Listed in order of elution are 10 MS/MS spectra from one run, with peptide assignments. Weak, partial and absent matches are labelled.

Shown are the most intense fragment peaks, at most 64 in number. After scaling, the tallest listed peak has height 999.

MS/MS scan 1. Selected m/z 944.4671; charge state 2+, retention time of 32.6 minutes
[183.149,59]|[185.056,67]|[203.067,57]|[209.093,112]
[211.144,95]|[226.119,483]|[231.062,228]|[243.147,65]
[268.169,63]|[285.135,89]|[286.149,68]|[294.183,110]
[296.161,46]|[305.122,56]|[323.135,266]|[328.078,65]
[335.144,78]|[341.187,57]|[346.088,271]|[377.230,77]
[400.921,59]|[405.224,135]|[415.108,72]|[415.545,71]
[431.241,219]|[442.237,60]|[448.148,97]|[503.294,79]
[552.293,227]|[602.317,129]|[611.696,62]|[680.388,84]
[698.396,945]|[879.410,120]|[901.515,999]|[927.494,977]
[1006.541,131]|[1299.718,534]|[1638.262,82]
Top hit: DDDNKPLVYEPGLHFK via the M+1 peak 85%
Calculated mass: 1885.9210 Da; Matched intensity: 41%; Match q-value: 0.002; Residues the ladder does not order: N4-K5, P6-E10, P11-L13, F15-K16
Peak assignments:
[183.149,59] = unassigned|[185.056,67] = unassigned|[203.067,57] = a2|[209.093,112] = unassigned
[211.144,95] = unassigned|[226.119,483] = unassigned|[231.062,228] = b2|[243.147,65] = unassigned
[268.169,63] = internal-PGL|[285.135,89] = unassigned|[286.149,68] = unassigned|[294.183,110] = y2
[296.161,46] = unassigned|[305.122,56] = unassigned|[323.135,266] = unassigned|[328.078,65] = b3-H2O
[335.144,78] = unassigned|[341.187,57] = unassigned|[346.088,271] = b3|[377.230,77] = unassigned
[400.921,59] = unassigned|[405.224,135] = internal-PGLH|[415.108,72] = unassigned|[415.545,71] = unassigned
[431.241,219] = y3|[442.237,60] = unassigned|[448.148,97] = unassigned|[503.294,79] = unassigned
[552.293,227] = internal-PGLHF|[602.317,129] = internal-PLVYE|[611.696,62] = unassigned|[680.388,84] = unassigned
[698.396,945] = y6|[879.410,120] = b8-H2O|[901.515,999] = unassigned|[927.494,977] = unassigned
[1006.541,131] = unassigned|[1299.718,534] = y11|[1638.262,82] = unassigned

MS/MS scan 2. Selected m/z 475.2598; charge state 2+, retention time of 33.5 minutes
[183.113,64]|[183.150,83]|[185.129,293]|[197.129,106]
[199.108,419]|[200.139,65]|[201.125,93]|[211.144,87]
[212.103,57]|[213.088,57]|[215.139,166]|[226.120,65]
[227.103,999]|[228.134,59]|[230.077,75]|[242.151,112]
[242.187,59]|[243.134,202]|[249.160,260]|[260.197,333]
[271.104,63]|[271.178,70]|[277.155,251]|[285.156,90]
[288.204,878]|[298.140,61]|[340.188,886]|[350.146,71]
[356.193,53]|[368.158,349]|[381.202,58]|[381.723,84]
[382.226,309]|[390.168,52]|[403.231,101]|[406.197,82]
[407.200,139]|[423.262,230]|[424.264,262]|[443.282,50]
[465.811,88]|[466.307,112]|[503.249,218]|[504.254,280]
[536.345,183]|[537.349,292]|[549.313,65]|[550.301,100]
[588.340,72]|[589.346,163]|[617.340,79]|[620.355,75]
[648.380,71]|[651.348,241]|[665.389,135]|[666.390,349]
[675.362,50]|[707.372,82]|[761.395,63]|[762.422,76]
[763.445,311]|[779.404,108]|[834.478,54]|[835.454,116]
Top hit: GLQTFDLR 90%
Calculated mass: 948.5029 Da; Matched intensity: 14%; Residues the ladder does not order: G1-L2, L7-R8
Peak assignments:
[183.113,64] = unassigned|[183.150,83] = unassigned|[185.129,293] = unassigned|[197.129,106] = unassigned
[199.108,419] = unassigned|[200.139,65] = unassigned|[201.125,93] = unassigned|[211.144,87] = unassigned
[212.103,57] = unassigned|[213.088,57] = unassigned|[215.139,166] = unassigned|[226.120,65] = unassigned
[227.103,999] = unassigned|[228.134,59] = unassigned|[230.077,75] = unassigned|[242.151,112] = unassigned
[242.187,59] = unassigned|[243.134,202] = unassigned|[249.160,260] = unassigned|[260.197,333] = unassigned
[271.104,63] = unassigned|[271.178,70] = a3|[277.155,251] = unassigned|[285.156,90] = unassigned
[288.204,878] = y2|[298.140,61] = unassigned|[340.188,886] = unassigned|[350.146,71] = unassigned
[356.193,53] = unassigned|[368.158,349] = unassigned|[381.202,58] = y6-H2O^2|[381.723,84] = unassigned
[382.226,309] = unassigned|[390.168,52] = unassigned|[403.231,101] = y3|[406.197,82] = unassigned
[407.200,139] = unassigned|[423.262,230] = unassigned|[424.264,262] = unassigned|[443.282,50] = unassigned
[465.811,88] = unassigned|[466.307,112] = unassigned|[503.249,218] = unassigned|[504.254,280] = unassigned
[536.345,183] = unassigned|[537.349,292] = unassigned|[549.313,65] = unassigned|[550.301,100] = y4
[588.340,72] = unassigned|[589.346,163] = unassigned|[617.340,79] = unassigned|[620.355,75] = unassigned
[648.380,71] = unassigned|[651.348,241] = y5|[665.389,135] = unassigned|[666.390,349] = unassigned
[675.362,50] = unassigned|[707.372,82] = unassigned|[761.395,63] = y6-H2O|[762.422,76] = unassigned
[763.445,311] = unassigned|[779.404,108] = y6|[834.478,54] = unassigned|[835.454,116] = unassigned

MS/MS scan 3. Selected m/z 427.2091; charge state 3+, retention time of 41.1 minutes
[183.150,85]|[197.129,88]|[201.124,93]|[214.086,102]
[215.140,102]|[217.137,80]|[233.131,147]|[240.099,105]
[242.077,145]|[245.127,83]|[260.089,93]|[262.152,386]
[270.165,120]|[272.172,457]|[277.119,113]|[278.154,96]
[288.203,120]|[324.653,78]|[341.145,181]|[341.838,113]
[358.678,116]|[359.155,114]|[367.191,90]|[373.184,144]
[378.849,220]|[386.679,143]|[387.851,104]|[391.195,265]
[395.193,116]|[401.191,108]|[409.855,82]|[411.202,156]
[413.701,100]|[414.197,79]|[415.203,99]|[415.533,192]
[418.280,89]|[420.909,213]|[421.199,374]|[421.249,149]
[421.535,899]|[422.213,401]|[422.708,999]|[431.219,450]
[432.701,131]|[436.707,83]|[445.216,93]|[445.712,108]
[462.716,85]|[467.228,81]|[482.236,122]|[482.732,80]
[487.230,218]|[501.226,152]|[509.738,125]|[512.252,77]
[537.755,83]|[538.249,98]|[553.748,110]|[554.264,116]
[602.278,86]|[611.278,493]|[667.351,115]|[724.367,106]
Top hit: unknown

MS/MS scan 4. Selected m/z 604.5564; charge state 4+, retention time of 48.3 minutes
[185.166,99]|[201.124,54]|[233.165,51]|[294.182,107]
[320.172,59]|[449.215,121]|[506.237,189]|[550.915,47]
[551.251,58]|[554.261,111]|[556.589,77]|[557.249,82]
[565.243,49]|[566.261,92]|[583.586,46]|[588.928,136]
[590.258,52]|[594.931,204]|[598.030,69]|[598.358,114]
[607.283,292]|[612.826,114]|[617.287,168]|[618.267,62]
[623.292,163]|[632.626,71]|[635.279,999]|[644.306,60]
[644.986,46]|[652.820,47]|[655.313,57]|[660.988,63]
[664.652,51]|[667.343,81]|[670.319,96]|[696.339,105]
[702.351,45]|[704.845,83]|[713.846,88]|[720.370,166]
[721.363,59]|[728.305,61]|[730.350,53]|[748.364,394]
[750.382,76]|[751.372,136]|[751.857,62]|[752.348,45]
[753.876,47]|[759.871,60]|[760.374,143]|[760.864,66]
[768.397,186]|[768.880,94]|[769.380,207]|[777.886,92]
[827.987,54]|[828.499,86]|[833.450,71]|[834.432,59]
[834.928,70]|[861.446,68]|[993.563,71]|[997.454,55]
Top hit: RYEGEIIQSDRPGENILLFK with a calcium ion in place of two protons (+37.947 Da); the site is not settled 90%
Peak assignments:
[185.166,99] = unassigned|[201.124,54] = unassigned|[233.165,51] = unassigned|[294.182,107] = y2
[320.172,59] = b2|[449.215,121] = b3|[506.237,189] = b4|[550.915,47] = unassigned
[551.251,58] = unassigned|[554.261,111] = unassigned|[556.589,77] = unassigned|[557.249,82] = unassigned
[565.243,49] = unassigned|[566.261,92] = unassigned|[583.586,46] = unassigned|[588.928,136] = unassigned
[590.258,52] = unassigned|[594.931,204] = b15^3|[598.030,69] = unassigned|[598.358,114] = unassigned
[607.283,292] = a5|[612.826,114] = y10^2|[617.287,168] = unassigned|[618.267,62] = unassigned
[623.292,163] = unassigned|[632.626,71] = b16^3|[635.279,999] = b5|[644.306,60] = unassigned
[644.986,46] = unassigned|[652.820,47] = unassigned|[655.313,57] = unassigned|[660.988,63] = unassigned
[664.652,51] = unassigned|[667.343,81] = unassigned|[670.319,96] = b17^3|[696.339,105] = unassigned
[702.351,45] = unassigned|[704.845,83] = y12-H2O^2|[713.846,88] = unassigned|[720.370,166] = a6
[721.363,59] = unassigned|[728.305,61] = unassigned|[730.350,53] = b6-H2O|[748.364,394] = b6
[750.382,76] = unassigned|[751.372,136] = b13^2|[751.857,62] = unassigned|[752.348,45] = unassigned
[753.876,47] = unassigned|[759.871,60] = unassigned|[760.374,143] = unassigned|[760.864,66] = unassigned
[768.397,186] = unassigned|[768.880,94] = y13-H2O^2|[769.380,207] = unassigned|[777.886,92] = y13^2
[827.987,54] = unassigned|[828.499,86] = unassigned|[833.450,71] = a7|[834.432,59] = y14^2
[834.928,70] = y14^2 iso1|[861.446,68] = b7|[993.563,71] = unassigned|[997.454,55] = unassigned

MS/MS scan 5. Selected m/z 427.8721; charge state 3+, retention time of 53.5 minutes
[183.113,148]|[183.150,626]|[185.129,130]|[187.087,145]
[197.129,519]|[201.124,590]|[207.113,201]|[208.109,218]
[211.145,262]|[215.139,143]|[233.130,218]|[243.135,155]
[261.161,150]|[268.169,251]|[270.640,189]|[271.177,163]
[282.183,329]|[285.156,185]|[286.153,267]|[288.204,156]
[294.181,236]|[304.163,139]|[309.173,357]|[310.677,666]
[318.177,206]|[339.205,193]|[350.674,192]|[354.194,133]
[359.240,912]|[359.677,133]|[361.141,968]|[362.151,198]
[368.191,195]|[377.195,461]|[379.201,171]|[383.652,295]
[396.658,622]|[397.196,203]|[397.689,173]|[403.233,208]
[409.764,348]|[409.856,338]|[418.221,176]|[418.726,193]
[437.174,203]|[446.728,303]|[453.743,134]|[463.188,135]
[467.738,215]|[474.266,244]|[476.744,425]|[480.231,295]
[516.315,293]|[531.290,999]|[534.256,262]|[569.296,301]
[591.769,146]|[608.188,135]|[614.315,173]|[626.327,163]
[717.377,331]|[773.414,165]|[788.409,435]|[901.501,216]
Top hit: VDDLAVDLVER, carrying a calcium ion in place of two protons (+37.947 Da) at an undetermined site 40%
Peak assignments:
[183.113,148] = unassigned|[183.150,626] = unassigned|[185.129,130] = unassigned|[187.087,145] = unassigned
[197.129,519] = unassigned|[201.124,590] = unassigned|[207.113,201] = unassigned|[208.109,218] = unassigned
[211.145,262] = unassigned|[215.139,143] = unassigned|[233.130,218] = unassigned|[243.135,155] = unassigned
[261.161,150] = unassigned|[268.169,251] = unassigned|[270.640,189] = unassigned|[271.177,163] = unassigned
[282.183,329] = unassigned|[285.156,185] = unassigned|[286.153,267] = y2-H2O|[288.204,156] = unassigned
[294.181,236] = unassigned|[304.163,139] = y2|[309.173,357] = unassigned|[310.677,666] = unassigned
[318.177,206] = unassigned|[339.205,193] = unassigned|[350.674,192] = unassigned|[354.194,133] = unassigned
[359.240,912] = unassigned|[359.677,133] = unassigned|[361.141,968] = unassigned|[362.151,198] = unassigned
[368.191,195] = unassigned|[377.195,461] = unassigned|[379.201,171] = unassigned|[383.652,295] = unassigned
[396.658,622] = unassigned|[397.196,203] = unassigned|[397.689,173] = unassigned|[403.233,208] = y3
[409.764,348] = unassigned|[409.856,338] = unassigned|[418.221,176] = unassigned|[418.726,193] = unassigned
[437.174,203] = unassigned|[446.728,303] = unassigned|[453.743,134] = unassigned|[463.188,135] = unassigned
[467.738,215] = y8-H2O^2|[474.266,244] = unassigned|[476.744,425] = y8^2|[480.231,295] = unassigned
[516.315,293] = y4|[531.290,999] = unassigned|[534.256,262] = y9^2|[569.296,301] = unassigned
[591.769,146] = y10^2|[608.188,135] = unassigned|[614.315,173] = unassigned|[626.327,163] = unassigned
[717.377,331] = unassigned|[773.414,165] = unassigned|[788.409,435] = unassigned|[901.501,216] = unassigned

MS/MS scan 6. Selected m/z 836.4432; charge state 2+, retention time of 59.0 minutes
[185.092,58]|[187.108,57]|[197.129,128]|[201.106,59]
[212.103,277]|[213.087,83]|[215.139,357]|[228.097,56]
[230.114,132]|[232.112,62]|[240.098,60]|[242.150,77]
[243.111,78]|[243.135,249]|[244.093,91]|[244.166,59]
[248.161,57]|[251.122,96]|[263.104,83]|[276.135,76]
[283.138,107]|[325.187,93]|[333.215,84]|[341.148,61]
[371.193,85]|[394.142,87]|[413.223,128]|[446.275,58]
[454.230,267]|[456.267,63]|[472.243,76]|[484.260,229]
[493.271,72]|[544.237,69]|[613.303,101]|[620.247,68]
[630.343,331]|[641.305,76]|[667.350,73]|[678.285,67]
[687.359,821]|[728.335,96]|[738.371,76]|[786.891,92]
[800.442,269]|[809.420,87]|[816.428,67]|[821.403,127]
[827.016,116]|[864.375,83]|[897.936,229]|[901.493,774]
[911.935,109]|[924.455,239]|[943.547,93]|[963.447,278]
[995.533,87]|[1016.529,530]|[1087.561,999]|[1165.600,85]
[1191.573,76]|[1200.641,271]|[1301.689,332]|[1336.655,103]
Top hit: LEQTIADTLGPGGIMR 99%
Calculated mass: 1670.8662 Da; Matched intensity: 57%; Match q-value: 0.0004; Specificity: one end was not made by the enzyme; Residues the ladder does not order: L1-E2, P11-R16
Peak assignments:
[185.092,58] = unassigned|[187.108,57] = unassigned|[197.129,128] = unassigned|[201.106,59] = unassigned
[212.103,277] = internal-GPG|[213.087,83] = unassigned|[215.139,357] = a2|[228.097,56] = unassigned
[230.114,132] = internal-QT|[232.112,62] = unassigned|[240.098,60] = unassigned|[242.150,77] = unassigned
[243.111,78] = unassigned|[243.135,249] = b2|[244.093,91] = unassigned|[244.166,59] = unassigned
[248.161,57] = unassigned|[251.122,96] = unassigned|[263.104,83] = unassigned|[276.135,76] = unassigned
[283.138,107] = unassigned|[325.187,93] = internal-LGPG|[333.215,84] = unassigned|[341.148,61] = unassigned
[371.193,85] = b3|[394.142,87] = unassigned|[413.223,128] = unassigned|[446.275,58] = unassigned
[454.230,267] = b4-H2O|[456.267,63] = unassigned|[472.243,76] = b4|[484.260,229] = unassigned
[493.271,72] = unassigned|[544.237,69] = unassigned|[613.303,101] = y6-NH3|[620.247,68] = unassigned
[630.343,331] = y6|[641.305,76] = unassigned|[667.350,73] = unassigned|[678.285,67] = unassigned
[687.359,821] = y7|[728.335,96] = unassigned|[738.371,76] = unassigned|[786.891,92] = unassigned
[800.442,269] = y8|[809.420,87] = unassigned|[816.428,67] = unassigned|[821.403,127] = unassigned
[827.016,116] = unassigned|[864.375,83] = unassigned|[897.936,229] = unassigned|[901.493,774] = y9
[911.935,109] = unassigned|[924.455,239] = unassigned|[943.547,93] = unassigned|[963.447,278] = unassigned
[995.533,87] = unassigned|[1016.529,530] = y10|[1087.561,999] = y11|[1165.600,85] = unassigned
[1191.573,76] = unassigned|[1200.641,271] = y12|[1301.689,332] = y13|[1336.655,103] = unassigned

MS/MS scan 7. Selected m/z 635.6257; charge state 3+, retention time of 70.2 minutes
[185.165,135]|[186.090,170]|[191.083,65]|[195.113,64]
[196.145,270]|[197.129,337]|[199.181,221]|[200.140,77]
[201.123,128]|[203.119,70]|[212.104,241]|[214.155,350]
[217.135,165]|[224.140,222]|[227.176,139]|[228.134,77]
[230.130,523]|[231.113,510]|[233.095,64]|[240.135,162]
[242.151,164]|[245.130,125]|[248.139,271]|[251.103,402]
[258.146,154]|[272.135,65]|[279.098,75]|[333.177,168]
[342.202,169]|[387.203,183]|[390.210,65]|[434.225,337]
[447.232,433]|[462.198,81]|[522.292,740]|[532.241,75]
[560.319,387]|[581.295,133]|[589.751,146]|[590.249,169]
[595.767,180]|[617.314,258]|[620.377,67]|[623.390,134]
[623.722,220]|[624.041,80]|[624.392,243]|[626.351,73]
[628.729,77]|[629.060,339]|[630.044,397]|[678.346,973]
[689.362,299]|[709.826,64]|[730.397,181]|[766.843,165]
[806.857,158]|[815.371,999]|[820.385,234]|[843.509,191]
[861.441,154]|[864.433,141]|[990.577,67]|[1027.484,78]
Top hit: QFPNIDNAYMELGTNR with a sodium ion in place of a proton (+21.982 Da) (unlocalised) 90%
Peak assignments:
[185.165,135] = unassigned|[186.090,170] = unassigned|[191.083,65] = unassigned|[195.113,64] = unassigned
[196.145,270] = unassigned|[197.129,337] = unassigned|[199.181,221] = unassigned|[200.140,77] = unassigned
[201.123,128] = unassigned|[203.119,70] = unassigned|[212.104,241] = unassigned|[214.155,350] = unassigned
[217.135,165] = unassigned|[224.140,222] = unassigned|[227.176,139] = unassigned|[228.134,77] = unassigned
[230.130,523] = unassigned|[231.113,510] = unassigned|[233.095,64] = unassigned|[240.135,162] = unassigned
[242.151,164] = unassigned|[245.130,125] = unassigned|[248.139,271] = a2|[251.103,402] = unassigned
[258.146,154] = unassigned|[272.135,65] = y2-NH3|[279.098,75] = unassigned|[333.177,168] = unassigned
[342.202,169] = unassigned|[387.203,183] = unassigned|[390.210,65] = y3|[434.225,337] = unassigned
[447.232,433] = y4|[462.198,81] = internal-PNID[Cation:Na]|[522.292,740] = unassigned|[532.241,75] = unassigned
[560.319,387] = y5|[581.295,133] = unassigned|[589.751,146] = unassigned|[590.249,169] = unassigned
[595.767,180] = unassigned|[617.314,258] = unassigned|[620.377,67] = unassigned|[623.390,134] = unassigned
[623.722,220] = unassigned|[624.041,80] = unassigned|[624.392,243] = unassigned|[626.351,73] = unassigned
[628.729,77] = unassigned|[629.060,339] = unassigned|[630.044,397] = unassigned|[678.346,973] = unassigned
[689.362,299] = y6|[709.826,64] = y12^2|[730.397,181] = unassigned|[766.843,165] = y13^2
[806.857,158] = y14-NH3^2|[815.371,999] = y14^2|[820.385,234] = unassigned|[843.509,191] = unassigned
[861.441,154] = unassigned|[864.433,141] = unassigned|[990.577,67] = unassigned|[1027.484,78] = unassigned

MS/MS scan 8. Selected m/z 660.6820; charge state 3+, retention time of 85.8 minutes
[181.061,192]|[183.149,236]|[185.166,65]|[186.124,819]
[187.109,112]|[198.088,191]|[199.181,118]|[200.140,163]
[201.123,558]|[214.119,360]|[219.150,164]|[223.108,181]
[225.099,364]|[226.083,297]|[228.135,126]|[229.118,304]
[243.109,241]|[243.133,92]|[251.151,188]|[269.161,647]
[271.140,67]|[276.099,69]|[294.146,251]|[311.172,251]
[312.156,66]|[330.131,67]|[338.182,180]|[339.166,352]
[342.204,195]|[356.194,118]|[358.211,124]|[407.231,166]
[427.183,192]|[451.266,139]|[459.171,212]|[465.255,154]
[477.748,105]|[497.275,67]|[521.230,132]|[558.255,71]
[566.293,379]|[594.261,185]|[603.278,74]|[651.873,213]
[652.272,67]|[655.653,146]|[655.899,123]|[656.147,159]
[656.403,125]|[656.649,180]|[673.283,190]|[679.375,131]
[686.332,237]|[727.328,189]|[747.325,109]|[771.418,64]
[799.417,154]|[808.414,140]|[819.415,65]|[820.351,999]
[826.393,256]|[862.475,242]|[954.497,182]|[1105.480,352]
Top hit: QNLLDIESLKVDDLDIH 90%
Calculated mass: 1979.0211 Da; Matched intensity: 33%; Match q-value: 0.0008; Specificity: one end was not made by the enzyme; Residues the ladder does not order: Q1-N2, L4-L9, L14-D15, I16-H17
Peak assignments:
[181.061,192] = unassigned|[183.149,236] = unassigned|[185.166,65] = unassigned|[186.124,819] = unassigned
[187.109,112] = unassigned|[198.088,191] = unassigned|[199.181,118] = unassigned|[200.140,163] = unassigned
[201.123,558] = unassigned|[214.119,360] = unassigned|[219.150,164] = unassigned|[223.108,181] = unassigned
[225.099,364] = b2-H2O|[226.083,297] = b2-NH3|[228.135,126] = unassigned|[229.118,304] = unassigned
[243.109,241] = b2|[243.133,92] = unassigned|[251.151,188] = y2-H2O|[269.161,647] = y2
[271.140,67] = unassigned|[276.099,69] = unassigned|[294.146,251] = unassigned|[311.172,251] = unassigned
[312.156,66] = unassigned|[330.131,67] = internal-VDD|[338.182,180] = b3-H2O|[339.166,352] = b3-NH3
[342.204,195] = internal-LLD|[356.194,118] = b3|[358.211,124] = unassigned|[407.231,166] = unassigned
[427.183,192] = unassigned|[451.266,139] = b4-H2O|[459.171,212] = internal-DDLD|[465.255,154] = unassigned
[477.748,105] = y8^2|[497.275,67] = y4|[521.230,132] = unassigned|[558.255,71] = unassigned
[566.293,379] = b5-H2O|[594.261,185] = unassigned|[603.278,74] = unassigned|[651.873,213] = unassigned
[652.272,67] = unassigned|[655.653,146] = unassigned|[655.899,123] = unassigned|[656.147,159] = unassigned
[656.403,125] = unassigned|[656.649,180] = unassigned|[673.283,190] = unassigned|[679.375,131] = b6-H2O
[686.332,237] = unassigned|[727.328,189] = y6|[747.325,109] = unassigned|[771.418,64] = unassigned
[799.417,154] = unassigned|[808.414,140] = b7-H2O|[819.415,65] = unassigned|[820.351,999] = unassigned
[826.393,256] = y7|[862.475,242] = unassigned|[954.497,182] = y8|[1105.480,352] = unassigned

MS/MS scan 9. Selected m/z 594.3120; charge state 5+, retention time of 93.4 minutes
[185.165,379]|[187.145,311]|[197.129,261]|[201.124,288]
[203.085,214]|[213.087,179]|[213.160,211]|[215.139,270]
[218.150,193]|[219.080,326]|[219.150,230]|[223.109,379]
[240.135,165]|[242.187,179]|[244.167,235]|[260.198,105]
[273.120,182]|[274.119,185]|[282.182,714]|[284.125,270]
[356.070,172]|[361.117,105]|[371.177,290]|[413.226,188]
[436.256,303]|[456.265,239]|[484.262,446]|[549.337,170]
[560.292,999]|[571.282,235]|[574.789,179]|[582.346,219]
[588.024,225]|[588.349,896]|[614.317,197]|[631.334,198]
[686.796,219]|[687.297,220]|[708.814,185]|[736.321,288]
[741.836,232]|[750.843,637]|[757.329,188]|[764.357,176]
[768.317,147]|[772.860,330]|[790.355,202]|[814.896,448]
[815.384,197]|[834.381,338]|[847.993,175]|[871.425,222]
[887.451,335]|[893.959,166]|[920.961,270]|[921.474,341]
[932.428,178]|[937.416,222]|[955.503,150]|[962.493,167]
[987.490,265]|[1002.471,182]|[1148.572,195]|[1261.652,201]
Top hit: MAPALLTGNTIVIKPSEFTPNNAIAFAK plus a calcium ion in place of two protons (+37.947 Da), site not determined 40%
Peak assignments:
[185.165,379] = unassigned|[187.145,311] = unassigned|[197.129,261] = unassigned|[201.124,288] = y2-NH3
[203.085,214] = b2|[213.087,179] = unassigned|[213.160,211] = unassigned|[215.139,270] = unassigned
[218.150,193] = y2|[219.080,326] = unassigned|[219.150,230] = unassigned|[223.109,379] = unassigned
[240.135,165] = unassigned|[242.187,179] = unassigned|[244.167,235] = unassigned|[260.198,105] = unassigned
[273.120,182] = unassigned|[274.119,185] = unassigned|[282.182,714] = unassigned|[284.125,270] = unassigned
[356.070,172] = unassigned|[361.117,105] = unassigned|[371.177,290] = b4|[413.226,188] = unassigned
[436.256,303] = y4|[456.265,239] = a5|[484.262,446] = b5|[549.337,170] = y5
[560.292,999] = unassigned|[571.282,235] = unassigned|[574.789,179] = unassigned|[582.346,219] = unassigned
[588.024,225] = unassigned|[588.349,896] = unassigned|[614.317,197] = unassigned|[631.334,198] = unassigned
[686.796,219] = unassigned|[687.297,220] = unassigned|[708.814,185] = unassigned|[736.321,288] = unassigned
[741.836,232] = unassigned|[750.843,637] = unassigned|[757.329,188] = unassigned|[764.357,176] = y14-NH3^2
[768.317,147] = unassigned|[772.860,330] = y14^2|[790.355,202] = unassigned|[814.896,448] = unassigned
[815.384,197] = unassigned|[834.381,338] = unassigned|[847.993,175] = unassigned|[871.425,222] = unassigned
[887.451,335] = unassigned|[893.959,166] = unassigned|[920.961,270] = unassigned|[921.474,341] = unassigned
[932.428,178] = unassigned|[937.416,222] = unassigned|[955.503,150] = unassigned|[962.493,167] = unassigned
[987.490,265] = unassigned|[1002.471,182] = unassigned|[1148.572,195] = unassigned|[1261.652,201] = unassigned

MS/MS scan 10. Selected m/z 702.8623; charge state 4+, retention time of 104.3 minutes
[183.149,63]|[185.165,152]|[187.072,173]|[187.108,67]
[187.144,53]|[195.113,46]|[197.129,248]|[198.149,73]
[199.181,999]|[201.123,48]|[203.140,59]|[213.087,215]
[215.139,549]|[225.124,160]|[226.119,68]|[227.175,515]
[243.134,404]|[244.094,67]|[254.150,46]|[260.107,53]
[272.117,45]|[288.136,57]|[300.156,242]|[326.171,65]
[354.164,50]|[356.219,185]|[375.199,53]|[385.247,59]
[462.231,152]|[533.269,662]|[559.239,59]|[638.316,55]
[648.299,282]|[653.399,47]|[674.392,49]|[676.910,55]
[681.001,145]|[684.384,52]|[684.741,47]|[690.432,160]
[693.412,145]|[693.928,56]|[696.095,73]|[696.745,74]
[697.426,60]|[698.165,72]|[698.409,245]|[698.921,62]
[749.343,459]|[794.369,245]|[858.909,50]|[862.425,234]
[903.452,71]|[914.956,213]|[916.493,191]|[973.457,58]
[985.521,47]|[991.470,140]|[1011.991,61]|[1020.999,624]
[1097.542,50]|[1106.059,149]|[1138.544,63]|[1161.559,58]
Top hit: ILEIEGLPDLKVEQAFELTDASAER plus a sodium ion in place of a proton (+21.982 Da), site not determined 90%
Peak assignments:
[183.149,63] = unassigned|[185.165,152] = unassigned|[187.072,173] = internal-EG|[187.108,67] = unassigned
[187.144,53] = internal-LT-CO|[195.113,46] = unassigned|[197.129,248] = internal-LT-H2O|[198.149,73] = unassigned
[199.181,999] = a2|[201.123,48] = unassigned|[203.140,59] = unassigned|[213.087,215] = internal-PD
[215.139,549] = internal-LT|[225.124,160] = internal-LE-H2O|[226.119,68] = unassigned|[227.175,515] = b2
[243.134,404] = internal-LE|[244.094,67] = unassigned|[254.150,46] = unassigned|[260.107,53] = unassigned
[272.117,45] = unassigned|[288.136,57] = unassigned|[300.156,242] = internal-IEG|[326.171,65] = internal-LPD
[354.164,50] = unassigned|[356.219,185] = b3|[375.199,53] = y3|[385.247,59] = unassigned
[462.231,152] = y4|[533.269,662] = y5|[559.239,59] = unassigned|[638.316,55] = unassigned
[648.299,282] = y6|[653.399,47] = unassigned|[674.392,49] = unassigned|[676.910,55] = unassigned
[681.001,145] = y18^3|[684.384,52] = unassigned|[684.741,47] = unassigned|[690.432,160] = unassigned
[693.412,145] = unassigned|[693.928,56] = unassigned|[696.095,73] = unassigned|[696.745,74] = unassigned
[697.426,60] = unassigned|[698.165,72] = unassigned|[698.409,245] = unassigned|[698.921,62] = unassigned
[749.343,459] = y7|[794.369,245] = y14^2|[858.909,50] = unassigned|[862.425,234] = y8
[903.452,71] = unassigned|[914.956,213] = y16^2|[916.493,191] = unassigned|[973.457,58] = y9-H2O
[985.521,47] = unassigned|[991.470,140] = y9|[1011.991,61] = y18-H2O^2|[1020.999,624] = y18^2
[1097.542,50] = y20-NH3^2|[1106.059,149] = y20^2|[1138.544,63] = y10|[1161.559,58] = y21-H2O^2

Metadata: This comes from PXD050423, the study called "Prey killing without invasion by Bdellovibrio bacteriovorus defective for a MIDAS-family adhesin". Sample conditions: organism: Escherichia coli prey with Bdellovibrio bacteriovorus predator; strain: B. bacteriovorus HD100 Δbd0875 on E. coli S17-1; material: empty bdelloplasts enriched by Percoll gradient; genotype: predator deletion of bd0875 (MIDAS adhesin). Proteolysis was carried out with trypsin. Fragmentation: HCD; instrument: Q Exactive.